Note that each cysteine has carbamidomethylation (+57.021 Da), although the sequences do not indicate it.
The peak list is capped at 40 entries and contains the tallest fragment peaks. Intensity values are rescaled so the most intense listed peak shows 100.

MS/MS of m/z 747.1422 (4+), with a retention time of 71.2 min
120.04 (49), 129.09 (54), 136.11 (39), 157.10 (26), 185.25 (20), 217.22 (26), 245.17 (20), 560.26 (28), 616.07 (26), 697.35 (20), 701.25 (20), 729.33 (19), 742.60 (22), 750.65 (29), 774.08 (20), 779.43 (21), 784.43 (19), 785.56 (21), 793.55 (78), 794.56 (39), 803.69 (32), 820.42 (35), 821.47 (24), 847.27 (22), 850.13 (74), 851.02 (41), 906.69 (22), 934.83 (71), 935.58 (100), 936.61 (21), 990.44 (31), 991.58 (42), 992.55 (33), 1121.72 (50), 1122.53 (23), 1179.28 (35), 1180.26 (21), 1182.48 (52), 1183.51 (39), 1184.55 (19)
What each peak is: 1182.48 y9, 793.55 y13(2+), 850.13 y14(2+) +I, 906.69 y15(2+) +I, 991.58 y17(2+) +LG, 1121.72 y19(2+) +PY, 1179.28 y20(2+) +D, 185.25 b2 +AL, 701.25 b13(2+), 784.43 y13-H2O(2+), 847.27 y22-H2O(3+), 157.10 a2 or y1-H2O, 934.83 y16(2+) or y24(3+), 120.04 F immonium, 136.11 Y immonium, 1183.51 y9 13C
Possible peptides:
#1 ALPFSIDPYLGIISTSKPMDYELMKR, 90%
Modified residues: none
Calculated monoisotopic mass: 2984.5391 Da
Precursor mass error: +0.2 ppm
Share of listed intensity explained: 48%
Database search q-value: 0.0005
Source protein: Protocadherin Fat 2 (FAT2, Q9NYQ8)
Residues: 502-527
Organism: Homo sapiens
Neutral mass: 2984.540 Da
Order not fixed by the main ion series: A1-L2, P3-I6, P8-Y9, L10-G11, S14-K17, P18-R26

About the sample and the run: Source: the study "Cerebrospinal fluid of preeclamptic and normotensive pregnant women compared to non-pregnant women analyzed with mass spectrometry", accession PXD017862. The sample under study is from Homo sapiens. The study asks whether pregnancy-related proteins in cerebrospinal fluid are associated with preeclampsia. CSF collected at spinal anesthesia from preeclamptic women, normotensive pregnant women and non-pregnant women was compared by label-free proteomics. Recorded for this sample: material: cerebrospinal fluid; clinical group: non-pregnant. Protein cleavage by trypsin. MS/MS on Orbitrap Fusion Lumos, fragmentation by HCD. Fragment tolerance: 0.5 m/z.